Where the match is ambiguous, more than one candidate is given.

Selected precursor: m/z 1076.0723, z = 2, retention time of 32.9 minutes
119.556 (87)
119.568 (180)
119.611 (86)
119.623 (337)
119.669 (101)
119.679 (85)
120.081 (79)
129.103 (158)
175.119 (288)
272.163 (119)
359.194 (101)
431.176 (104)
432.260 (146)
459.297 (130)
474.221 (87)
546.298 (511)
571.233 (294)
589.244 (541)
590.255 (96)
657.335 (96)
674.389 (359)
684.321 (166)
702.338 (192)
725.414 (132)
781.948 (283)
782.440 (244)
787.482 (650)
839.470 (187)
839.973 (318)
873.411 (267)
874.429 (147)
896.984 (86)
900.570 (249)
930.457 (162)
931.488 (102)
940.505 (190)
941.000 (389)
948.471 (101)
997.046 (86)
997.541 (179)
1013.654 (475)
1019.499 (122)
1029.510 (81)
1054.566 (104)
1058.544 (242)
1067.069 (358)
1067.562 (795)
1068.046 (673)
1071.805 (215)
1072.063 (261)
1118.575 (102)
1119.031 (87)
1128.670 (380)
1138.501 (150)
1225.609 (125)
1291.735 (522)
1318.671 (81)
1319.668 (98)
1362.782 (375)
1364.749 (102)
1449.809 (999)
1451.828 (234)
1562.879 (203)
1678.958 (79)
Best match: TGLSDDISAYDLILKNKER - 0.99
Molecular formula: C93H155N25O33 | Theoretical neutral mass: 2150.1219 Da | Matched intensity: 66% | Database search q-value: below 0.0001 | From protein: Type III restriction protein res subunit (Amuc_1522, B2ULF6) | Location: 495-513 | Taxon: Akkermansia muciniphila | Observed mass: 2150.130 Da | Order not shown by the fragments: T1-G2, K17-E18
Matched peaks:
m/z 175.119: y1
m/z 272.163: b3
m/z 359.194: b4
m/z 432.260: y3
m/z 474.221: b5
m/z 546.298: y4
m/z 571.233: b6-H2O
m/z 589.244: b6
m/z 674.389: y5
m/z 684.321: b7-H2O
m/z 702.338: b7
m/z 725.414: y12^2
m/z 781.948: y13^2
m/z 787.482: y6
m/z 839.470: y14^2
m/z 839.973: y14^2 isotope
m/z 896.984: y15^2
m/z 900.570: y7
m/z 931.488: y16-H2O^2
m/z 940.505: y16^2
m/z 941.000: y16^2 isotope
m/z 997.046: y17^2
m/z 997.541: y17^2 isotope
m/z 1013.654: y8
m/z 1067.069: precursor-H2O^2
m/z 1067.562: precursor-NH3^2
m/z 1128.670: y9
m/z 1138.501: b11
m/z 1291.735: y10
m/z 1362.782: y11
m/z 1449.809: y12
m/z 1562.879: y13

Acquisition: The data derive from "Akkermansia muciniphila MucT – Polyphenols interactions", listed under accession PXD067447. The sample was taken from Akkermansia muciniphila ATCC BAA-835. Recorded for this sample: strain: MucT (ATCC BAA-835); material: cells; medium: basal medium; treatment: vehicle control; time: 12 h. Cleaved with trypsin. Fragmentation: HCD; instrument: Orbitrap Exploris 480.